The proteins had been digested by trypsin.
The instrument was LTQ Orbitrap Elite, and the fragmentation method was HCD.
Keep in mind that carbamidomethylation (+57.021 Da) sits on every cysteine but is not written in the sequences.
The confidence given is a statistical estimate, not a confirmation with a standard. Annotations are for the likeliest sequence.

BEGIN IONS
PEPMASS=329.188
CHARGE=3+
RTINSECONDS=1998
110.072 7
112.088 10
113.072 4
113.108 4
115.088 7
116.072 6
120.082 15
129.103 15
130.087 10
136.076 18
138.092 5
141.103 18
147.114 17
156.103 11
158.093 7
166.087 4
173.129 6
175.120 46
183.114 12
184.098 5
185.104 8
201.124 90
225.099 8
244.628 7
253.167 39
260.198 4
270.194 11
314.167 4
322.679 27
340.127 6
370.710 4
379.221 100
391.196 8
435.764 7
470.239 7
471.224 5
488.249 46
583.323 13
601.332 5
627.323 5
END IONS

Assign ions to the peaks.
112.088 R-NH3 immonium
158.093 y1-NH3
175.120 y1
201.124 a2
244.628 y4²⁺
270.194 internal IR
314.167 y5-NH3²⁺
322.679 y5²⁺
370.710 y6-NH3²⁺
379.221 y6²⁺
391.196 y3
435.764 y7²⁺
470.239 y4-H2O
471.224 y4-NH3
488.249 y4
627.323 y5-NH3

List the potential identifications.
DLIRPTDR
How sure: 99%
Next best: -

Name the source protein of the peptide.
Long-chain fatty acid-CoA ligase (FAA4, A0A1D8PU56), residues 299 to 306.